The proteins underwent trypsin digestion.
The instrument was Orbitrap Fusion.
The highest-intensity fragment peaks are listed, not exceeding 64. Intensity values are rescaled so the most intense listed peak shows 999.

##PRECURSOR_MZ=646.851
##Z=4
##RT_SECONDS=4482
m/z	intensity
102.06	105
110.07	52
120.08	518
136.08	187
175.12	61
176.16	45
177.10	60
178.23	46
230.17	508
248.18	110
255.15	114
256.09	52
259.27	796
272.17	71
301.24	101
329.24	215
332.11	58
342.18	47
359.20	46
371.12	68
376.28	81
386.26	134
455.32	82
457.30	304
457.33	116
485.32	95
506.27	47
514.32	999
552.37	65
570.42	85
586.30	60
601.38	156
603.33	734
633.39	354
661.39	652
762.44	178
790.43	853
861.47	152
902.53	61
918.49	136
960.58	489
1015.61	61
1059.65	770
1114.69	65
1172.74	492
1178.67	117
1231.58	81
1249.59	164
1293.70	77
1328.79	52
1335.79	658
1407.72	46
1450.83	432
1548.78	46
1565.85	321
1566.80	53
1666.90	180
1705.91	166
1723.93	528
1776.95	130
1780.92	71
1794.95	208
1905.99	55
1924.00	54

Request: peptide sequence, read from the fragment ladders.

The precursor has m/z 646.851 and charge 4+, which gives a neutral mass of 2583.375 Da.

y-ion ladder, read starting at the C-terminus, from H2O plus a proton (19.018):
y1 175.12: +156.10 = R
y2 272.17: +97.05 = P
y3 359.20: +87.03 = S
y4 506.27: +147.07 = F
y5 603.33: +97.06 = P
y6 960.58: +357.25 = K(+229.16)
y7 1059.65: +99.07 = V
y8 1172.74: +113.09 = L/I
y9 1335.79: +163.05 = Y
y10 1450.83: +115.04 = D
y11 1565.85: +115.02 = D
y12 1666.90: +101.05 = T
y13 1723.93: +57.03 = G
y14 1794.95: +71.02 = A
y15 1924.00: +129.05 = E
Delta (MH+ - last y): 660.38 = a gap (residues unknown)

From the N-terminus, the b series, with one proton (1.007) as its origin:
b1 329.24: +328.23 = V with the terminal +229.16
b2 457.30: +128.06 = Q
b3 514.32: +57.02 = G
b4 661.39: +147.07 = F
b5 790.43: +129.04 = E
b6 861.47: +71.04 = A
b7 918.49: +57.02 = G
b(n) 1249.59: +331.10 = a gap (residues unknown)

The sequence assigned to this spectrum is (+229.16)-VQGFEAGTDDYIVK(+229.16)PFSPR, and its computed mass is 2583.374 Da. The ladders do not distinguish L from I.

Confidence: 0.99
Fragment ions: 175.12 -> y1; 272.17 -> y2; 359.20 -> y3; 506.27 -> y4; 603.33 -> y5; 960.58 -> y6; 1059.65 -> y7; 1172.74 -> y8; 1335.79 -> y9; 1450.83 -> y10; 1565.85 -> y11; 1666.90 -> y12; 1723.93 -> y13; 1794.95 -> y14; 1924.00 -> y15; 329.24 -> b1; 457.30 -> b2; 514.32 -> b3; 661.39 -> b4; 790.43 -> b5; 861.47 -> b6; 918.49 -> b7; 1249.59 -> b10; 255.15 -> y2-NH3; 342.18 -> y3-NH3; 586.30 -> y5-NH3; 1705.91 -> y13-H2O; 1776.95 -> y14-H2O; 1905.99 -> y15-H2O; 1231.58 -> b10-H2O; 301.24 -> a1; 633.39 -> a4; 762.44 -> a5; 332.11 -> int. TDD; 455.32 -> int. K(+229.16)P; 457.33 -> int. VK(+229.16); 570.42 -> int. IVK(+229.16); 102.06 -> imm. E; 120.08 -> imm. F; 136.08 -> imm. Y; 230.17 -> cleaved tag